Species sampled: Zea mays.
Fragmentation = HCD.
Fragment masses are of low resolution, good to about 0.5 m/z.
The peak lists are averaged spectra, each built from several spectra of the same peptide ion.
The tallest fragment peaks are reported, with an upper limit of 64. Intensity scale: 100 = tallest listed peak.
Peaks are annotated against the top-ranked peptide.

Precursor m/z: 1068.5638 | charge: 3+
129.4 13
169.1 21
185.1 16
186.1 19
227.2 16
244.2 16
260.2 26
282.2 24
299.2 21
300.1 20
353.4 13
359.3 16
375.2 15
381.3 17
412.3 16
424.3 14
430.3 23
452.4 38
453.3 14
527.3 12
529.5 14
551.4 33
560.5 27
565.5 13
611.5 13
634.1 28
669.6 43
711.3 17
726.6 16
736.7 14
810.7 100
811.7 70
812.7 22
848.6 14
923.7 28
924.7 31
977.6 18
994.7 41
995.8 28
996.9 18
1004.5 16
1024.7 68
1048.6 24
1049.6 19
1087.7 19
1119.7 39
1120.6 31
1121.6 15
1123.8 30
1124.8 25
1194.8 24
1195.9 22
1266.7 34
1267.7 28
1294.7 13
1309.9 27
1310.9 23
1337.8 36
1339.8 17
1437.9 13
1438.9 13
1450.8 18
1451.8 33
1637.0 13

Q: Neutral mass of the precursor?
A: First m/z − 1.00728, then × 3: 3202.670 Da.

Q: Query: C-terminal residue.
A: Lysine (K).

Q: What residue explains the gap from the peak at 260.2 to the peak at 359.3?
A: The residue matching the gap of 99.1 is valine (V), residue mass 99.1.

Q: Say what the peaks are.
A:
260.2: y2
359.3: y3
430.3: y4
529.5: y5
810.7: y8
923.7: y9
994.7: y10
1123.8: y11
1194.8: y12
1309.9: y13
1437.9: y14
527.3: b5
848.6: b8
977.6: b9
1048.6: b10
1119.7: b11
560.5: b11 2+
1266.7: b12
634.1: b12 2+
1337.8: b13
669.6: b13 2+
1450.8: b14
412.3: y4-H2O
282.2: b3-H2O
185.1: a2
995.8: y10 iso1
1049.6: b10 iso1
1120.6: b11 iso1
1124.8: y11 iso1
1195.9: y12 iso1
1267.7: b12 iso1
1310.9: y13 iso1
1438.9: y14 iso1

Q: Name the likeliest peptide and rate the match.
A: DPSNLLAHEAAFALGQMQDAEAIPALVAVLK (confidence 0.99)

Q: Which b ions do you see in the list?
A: b5, b8, b9, b10, b11, b12, b13 and b14.

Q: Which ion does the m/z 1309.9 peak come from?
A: m/z 1309.9, ion y13, the last 13 residues (DAEAIPALVAVLK), charge 1+.

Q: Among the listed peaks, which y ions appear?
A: y2, y3, y4, y5, y8, y9, y10, y11, y12, y13 and y14.

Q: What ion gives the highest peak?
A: m/z 810.7 corresponds to y8, i.e. the last 8 residues (PALVAVLK), charge 1+.